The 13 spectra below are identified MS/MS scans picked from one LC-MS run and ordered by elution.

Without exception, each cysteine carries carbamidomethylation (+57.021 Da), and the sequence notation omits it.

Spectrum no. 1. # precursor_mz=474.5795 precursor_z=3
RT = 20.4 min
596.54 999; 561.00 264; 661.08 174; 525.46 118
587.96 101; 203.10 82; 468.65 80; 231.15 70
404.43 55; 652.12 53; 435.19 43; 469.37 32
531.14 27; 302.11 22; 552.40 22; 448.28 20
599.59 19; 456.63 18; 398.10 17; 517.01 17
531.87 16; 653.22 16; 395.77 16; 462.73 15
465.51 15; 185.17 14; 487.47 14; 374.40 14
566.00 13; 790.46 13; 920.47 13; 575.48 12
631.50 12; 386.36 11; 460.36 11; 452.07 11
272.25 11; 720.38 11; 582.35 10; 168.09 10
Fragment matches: y7++ = 404.43 | y9++ +LE = 525.46 | y10++ +A = 561.00 | y11++ +A = 596.54 | y12++ +E = 661.08 | b2 +TE = 231.15 | b3 +A = 302.11 | y12-H2O++ = 652.12 | a2 = 203.10
Best match: TEAALEHAGRNPR, 0.99

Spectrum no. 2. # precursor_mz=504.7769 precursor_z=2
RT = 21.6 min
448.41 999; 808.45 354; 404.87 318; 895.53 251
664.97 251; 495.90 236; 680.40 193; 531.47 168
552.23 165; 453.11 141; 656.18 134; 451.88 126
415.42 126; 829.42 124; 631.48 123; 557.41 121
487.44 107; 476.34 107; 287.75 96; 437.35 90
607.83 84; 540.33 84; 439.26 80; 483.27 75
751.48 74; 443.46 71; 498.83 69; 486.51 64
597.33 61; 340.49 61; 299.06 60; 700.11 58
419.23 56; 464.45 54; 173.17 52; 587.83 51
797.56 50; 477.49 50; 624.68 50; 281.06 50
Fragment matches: y3 +VYR = 437.35 | y4 +D = 552.23 | y5 +K = 680.40 | y6 +A = 751.48 | y7 +G = 808.45 | y7++ = 404.87 | y8 +S = 895.53 | y8++ = 448.41 | y3-H2O = 419.23 | b5-H2O = 439.26 | a2 = 173.17 | p-H2O++ = 495.90
Best match: LSGAKDVYR, 0.99

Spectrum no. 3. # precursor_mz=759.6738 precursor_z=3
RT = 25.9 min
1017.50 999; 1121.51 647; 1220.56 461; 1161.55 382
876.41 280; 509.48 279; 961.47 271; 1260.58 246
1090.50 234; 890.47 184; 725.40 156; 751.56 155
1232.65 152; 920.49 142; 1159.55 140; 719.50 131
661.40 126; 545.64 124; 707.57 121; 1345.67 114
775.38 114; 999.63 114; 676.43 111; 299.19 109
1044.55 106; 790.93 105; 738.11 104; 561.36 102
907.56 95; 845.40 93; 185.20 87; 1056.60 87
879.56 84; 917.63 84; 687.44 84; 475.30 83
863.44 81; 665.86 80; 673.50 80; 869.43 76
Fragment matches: y4 = 475.30 | y6 +AD = 661.40 | y8 +SD = 863.44 | y9 +G = 920.49 | y10 +P = 1017.50 | y10++ = 509.48 | b8 = 876.41 | b10 +VD = 1090.50 | b10++ = 545.64 | b11 +A = 1161.55 | b12 +V = 1260.58 | b15++ +PGS = 751.56 | y8-H2O = 845.40
Best match: MRADADTDVDAVPGSDADSVNR, 0.90

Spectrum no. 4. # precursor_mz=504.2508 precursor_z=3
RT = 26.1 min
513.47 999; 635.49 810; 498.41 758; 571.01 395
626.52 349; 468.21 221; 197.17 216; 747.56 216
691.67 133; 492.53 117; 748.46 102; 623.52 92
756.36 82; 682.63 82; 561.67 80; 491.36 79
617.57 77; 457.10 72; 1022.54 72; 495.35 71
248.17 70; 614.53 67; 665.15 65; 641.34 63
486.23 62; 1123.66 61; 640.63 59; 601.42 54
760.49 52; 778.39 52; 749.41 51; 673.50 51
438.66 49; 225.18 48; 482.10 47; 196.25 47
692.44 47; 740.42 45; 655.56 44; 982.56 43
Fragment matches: y2 +TK = 248.17 | y5 +EYT = 641.34 | y6 +D = 756.36 | y8++ +LR = 513.47 | y9++ +D = 571.01 | y10++ +E = 635.49 | y11++ +I = 691.67 | b4 = 486.23 | y4-NH3 = 495.35 | y10-H2O++ = 626.52 | b2-NH3 = 225.18 | b4-H2O = 468.21 | b8-H2O++ = 491.36 | b10-H2O++ = 623.52 | b11++ or y11-H2O++ = 682.63 | p-H2O+++ = 498.41
Best match: QIEDLRDEYTTK, 0.99

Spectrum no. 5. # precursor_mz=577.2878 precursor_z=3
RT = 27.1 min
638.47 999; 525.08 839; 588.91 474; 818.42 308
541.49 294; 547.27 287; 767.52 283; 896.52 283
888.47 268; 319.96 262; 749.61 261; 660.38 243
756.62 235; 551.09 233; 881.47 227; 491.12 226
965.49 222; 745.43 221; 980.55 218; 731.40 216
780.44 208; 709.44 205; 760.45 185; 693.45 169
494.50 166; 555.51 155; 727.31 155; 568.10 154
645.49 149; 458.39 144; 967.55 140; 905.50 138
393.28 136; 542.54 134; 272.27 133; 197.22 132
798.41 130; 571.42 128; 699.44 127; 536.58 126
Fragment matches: y5 = 541.49 | y6 +P = 638.47 | y6++ = 319.96 | y7 +E = 767.52 | y8 +E = 896.52 | y9 +A = 967.55 | b7-H2O = 745.43 | p-H2O+++ = 571.42 | y5 isotope = 542.54
Best match: TDEQSTTAEEPPVVVK, 0.90

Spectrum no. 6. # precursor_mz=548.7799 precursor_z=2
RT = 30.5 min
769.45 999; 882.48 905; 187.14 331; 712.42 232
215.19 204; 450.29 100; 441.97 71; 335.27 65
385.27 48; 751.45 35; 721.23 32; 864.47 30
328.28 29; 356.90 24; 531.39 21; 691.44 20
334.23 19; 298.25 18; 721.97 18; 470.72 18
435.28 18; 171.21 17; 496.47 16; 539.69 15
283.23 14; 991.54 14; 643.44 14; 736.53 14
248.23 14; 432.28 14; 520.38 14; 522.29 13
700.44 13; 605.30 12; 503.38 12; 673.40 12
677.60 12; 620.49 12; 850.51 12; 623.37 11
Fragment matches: y2 +TK = 248.23 | y3 +S = 335.27 | y4 +D = 450.29 | y6 +YV = 712.42 | y6++ = 356.90 | y7 +G = 769.45 | y8 +L = 882.48 | y8++ = 441.97 | b2 +DV = 215.19 | b3 +L = 328.28 | b4 +G = 385.27 | y5-H2O = 531.39 | y7-H2O = 751.45 | y8-H2O = 864.47 | a2 = 187.14
Best match: DVLGYVDSTK, 0.99

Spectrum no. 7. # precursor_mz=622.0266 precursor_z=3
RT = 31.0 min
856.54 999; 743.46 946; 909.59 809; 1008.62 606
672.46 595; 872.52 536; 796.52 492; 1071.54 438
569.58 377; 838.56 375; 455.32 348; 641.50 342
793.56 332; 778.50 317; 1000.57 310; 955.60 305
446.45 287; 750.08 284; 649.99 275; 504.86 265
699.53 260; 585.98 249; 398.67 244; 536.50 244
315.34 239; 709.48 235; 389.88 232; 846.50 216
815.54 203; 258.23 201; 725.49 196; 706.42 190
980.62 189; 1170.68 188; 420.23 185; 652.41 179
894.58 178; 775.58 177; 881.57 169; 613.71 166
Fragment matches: y3 +PAK = 315.34 | y6 +TQQ = 672.46 | y7 +A = 743.46 | y8 +L = 856.54 | y9 +V = 955.60 | b7 = 709.48 | b8 +S = 796.52 | b9 +L = 909.59 | b9++ = 455.32 | b10 +V = 1008.62 | b10++ = 504.86 | b15++ = 775.58 | y7-H2O = 725.49 | b8-H2O = 778.50 | b9-H2O++ = 446.45 | y8-H2O or y16-H2O++ = 838.56
Best match: IGREPGVSLVLATQQPAK, 0.90

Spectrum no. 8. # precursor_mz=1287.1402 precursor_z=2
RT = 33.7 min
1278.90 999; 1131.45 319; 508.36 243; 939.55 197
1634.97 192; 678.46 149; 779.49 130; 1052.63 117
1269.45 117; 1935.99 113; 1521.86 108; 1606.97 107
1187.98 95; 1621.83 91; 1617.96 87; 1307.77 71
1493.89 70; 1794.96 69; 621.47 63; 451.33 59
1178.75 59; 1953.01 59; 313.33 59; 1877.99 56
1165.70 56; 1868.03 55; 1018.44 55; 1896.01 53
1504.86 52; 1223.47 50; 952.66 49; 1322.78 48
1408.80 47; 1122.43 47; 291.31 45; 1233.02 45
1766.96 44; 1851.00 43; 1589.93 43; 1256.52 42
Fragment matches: y3 +SGK = 291.31 | y4 +C = 451.33 | y5 +G = 508.36 | y8 +TGI = 779.49 | y9 +C = 939.55 | y10 +L = 1052.63 | y11 +L = 1165.70 | y15 = 1621.83 | y18 +GRT = 1935.99 | y21++ +PEV = 1131.45 | y22++ +L = 1187.98 | y23++ +A = 1223.47 | b3 +QAL = 313.33 | b9 = 952.66 | b11 +PE = 1178.75 | b12 +E = 1307.77 | b13 +T = 1408.80 | b14 +L = 1521.86 | b15 +L = 1634.97 | b16 +C = 1794.96 | b17 +T = 1896.01 | b18 +G = 1953.01 | b14-NH3 = 1504.86 | b15-NH3 = 1617.96 | b17-H2O = 1877.99 | a14 = 1493.89 | a15 = 1606.97 | a16 = 1766.96 | a17 = 1868.03 | y7 or b7-NH3 = 678.46
Best match: QALPEVGRTPEETLLCTGIGCSGK, 0.99

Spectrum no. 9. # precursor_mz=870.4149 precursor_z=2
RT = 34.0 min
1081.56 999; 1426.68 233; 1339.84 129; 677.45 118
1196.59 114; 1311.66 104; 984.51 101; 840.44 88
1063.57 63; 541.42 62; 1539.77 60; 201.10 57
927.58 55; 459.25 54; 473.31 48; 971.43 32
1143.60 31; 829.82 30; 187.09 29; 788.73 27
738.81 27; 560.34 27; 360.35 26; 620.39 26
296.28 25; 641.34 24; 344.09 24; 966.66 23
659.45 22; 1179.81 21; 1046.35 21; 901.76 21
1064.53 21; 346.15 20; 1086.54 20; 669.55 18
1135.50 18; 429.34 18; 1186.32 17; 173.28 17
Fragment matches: y3 +ANR = 360.35 | y4 +L = 473.31 | y5 +F = 620.39 | y6 +G = 677.45 | y7 +Y = 840.44 | y8 +S = 927.58 | y9 +G = 984.51 | y10 +P = 1081.56 | y10++ = 541.42 | y11 +D = 1196.59 | y12 +D = 1311.66 | y13 +D = 1426.68 | y14 +I = 1539.77 | b2 +VT = 201.10 | b4 +ID = 429.34 | y9-H2O = 966.66 | b3-H2O = 296.28 | b6-H2O = 641.34 | a2 = 173.28
Best match: VTIDDDPGSYGFLANR, 0.99

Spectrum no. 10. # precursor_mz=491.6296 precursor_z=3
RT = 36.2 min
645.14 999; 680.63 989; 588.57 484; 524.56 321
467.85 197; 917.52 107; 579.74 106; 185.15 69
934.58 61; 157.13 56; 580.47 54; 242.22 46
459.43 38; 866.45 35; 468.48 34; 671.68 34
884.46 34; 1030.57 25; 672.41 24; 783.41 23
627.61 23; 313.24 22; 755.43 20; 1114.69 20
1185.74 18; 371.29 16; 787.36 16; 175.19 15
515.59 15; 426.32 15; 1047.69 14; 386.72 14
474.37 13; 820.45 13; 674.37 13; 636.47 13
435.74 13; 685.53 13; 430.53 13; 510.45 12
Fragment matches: y7 = 934.58 | y7++ = 467.85 | y8 +L = 1047.69 | y8++ = 524.56 | y9++ +Q = 588.57 | y10++ +L = 645.14 | y11++ +A = 680.63 | b2 +IA = 185.15 | b6 = 636.47 | b7 +F = 783.41 | y5-H2O = 672.41 | y7-NH3 = 917.52 | y8-NH3 = 1030.57 | y9-NH3++ or y9-H2O++ = 579.74
Best match: IALQLPFYRPVR, 0.99

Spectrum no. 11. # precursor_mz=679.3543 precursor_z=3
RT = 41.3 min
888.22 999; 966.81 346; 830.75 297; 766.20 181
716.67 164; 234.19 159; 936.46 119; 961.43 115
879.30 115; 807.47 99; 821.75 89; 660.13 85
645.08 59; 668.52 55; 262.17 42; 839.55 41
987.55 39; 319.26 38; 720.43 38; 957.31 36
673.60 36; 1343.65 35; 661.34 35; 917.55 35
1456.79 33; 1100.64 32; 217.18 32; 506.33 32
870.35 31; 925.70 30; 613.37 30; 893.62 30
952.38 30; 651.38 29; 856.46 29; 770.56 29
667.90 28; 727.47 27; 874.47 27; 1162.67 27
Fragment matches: y3 +TAK = 319.26 | y6 +CQL = 720.43 | y7 +S = 807.47 | y8 +E = 936.46 | y10 +LL = 1162.67 | y11++ +R = 660.13 | y12++ +L = 716.67 | y13++ +V = 766.20 | y14++ +E = 830.75 | y15++ +D = 888.22 | y16++ +F = 961.43 | b2 +NF = 262.17 | b4 +DE = 506.33 | b7 +VLR = 874.47 | b8 +L = 987.55 | b9 +L = 1100.64 | y14-H2O++ = 821.75 | y15-H2O++ = 879.30 | b7-H2O = 856.46 | a2 = 234.19 | p-H2O+++ = 673.60
Best match: NFDEVLRLLESCQLTAK, 0.99

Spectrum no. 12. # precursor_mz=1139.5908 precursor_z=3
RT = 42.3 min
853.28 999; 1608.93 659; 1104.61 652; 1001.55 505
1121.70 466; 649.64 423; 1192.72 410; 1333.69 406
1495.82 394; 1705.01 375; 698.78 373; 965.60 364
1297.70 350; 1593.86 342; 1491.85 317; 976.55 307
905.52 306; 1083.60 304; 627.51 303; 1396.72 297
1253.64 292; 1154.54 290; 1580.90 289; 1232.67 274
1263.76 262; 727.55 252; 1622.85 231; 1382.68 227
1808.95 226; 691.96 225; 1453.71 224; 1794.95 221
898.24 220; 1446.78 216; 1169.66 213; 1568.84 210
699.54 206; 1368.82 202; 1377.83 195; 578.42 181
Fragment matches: y8 = 965.60 | y10 +GV = 1121.70 | y11 +A = 1192.72 | y12 +A = 1263.76 | y13 +N = 1377.83 | y14 +N = 1491.85 | y15 +M = 1622.85 | y16 +W = 1808.95 | b9 = 1001.55 | b11 +PA = 1169.66 | b12 +Q = 1297.70 | b12++ = 649.64 | b13 +V = 1396.72 | b13++ = 698.78 | b14 +V = 1495.82 | b15 +I = 1608.93 | b16 +W = 1794.95 | b16++ = 898.24 | a13 = 1368.82 | a15 = 1580.90
Best match: VSLREGEETPAQVVIWMNNAAGVYQVDSLLK, 0.90

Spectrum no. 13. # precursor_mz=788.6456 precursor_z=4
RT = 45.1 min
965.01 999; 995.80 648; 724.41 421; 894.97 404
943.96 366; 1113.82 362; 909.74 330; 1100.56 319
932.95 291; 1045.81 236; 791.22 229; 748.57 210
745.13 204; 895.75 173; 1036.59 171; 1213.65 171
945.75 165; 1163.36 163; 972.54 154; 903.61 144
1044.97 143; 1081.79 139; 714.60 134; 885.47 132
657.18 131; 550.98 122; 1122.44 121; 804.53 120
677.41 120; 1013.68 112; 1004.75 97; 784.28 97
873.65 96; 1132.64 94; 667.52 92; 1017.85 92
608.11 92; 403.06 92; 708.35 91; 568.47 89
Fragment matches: y6 = 677.41 | y7 +A = 748.57 | y8 +H = 885.47 | y9 +S = 972.54 | y11 +GA = 1100.56 | y11++ = 550.98 | y12 +L = 1213.65 | y13++ +V = 657.18 | y14++ +D = 714.60 | y17++ +GWF = 909.74 | y19++ +TA = 995.80 | y20++ +V = 1044.97 | y21++ +H = 1113.82 | y22++ +V = 1163.36 | y25+++ +DEI = 894.97 | y27+++ +PI = 965.01 | b21-H2O++ = 1081.79 | y29+++ or b19-H2O++ = 1017.85 | p-H2O++++ = 784.28
Best match: TGTPIDEIVHVTAGWFDVLGASHAGM(ox)QAVR, 0.99

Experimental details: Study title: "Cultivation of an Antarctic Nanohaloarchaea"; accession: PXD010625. Proteolytic enzyme: trypsin. The instrument in this experiment was Orbitrap Fusion Lumos. The fragment scans are low resolution (about ±0.5 m/z).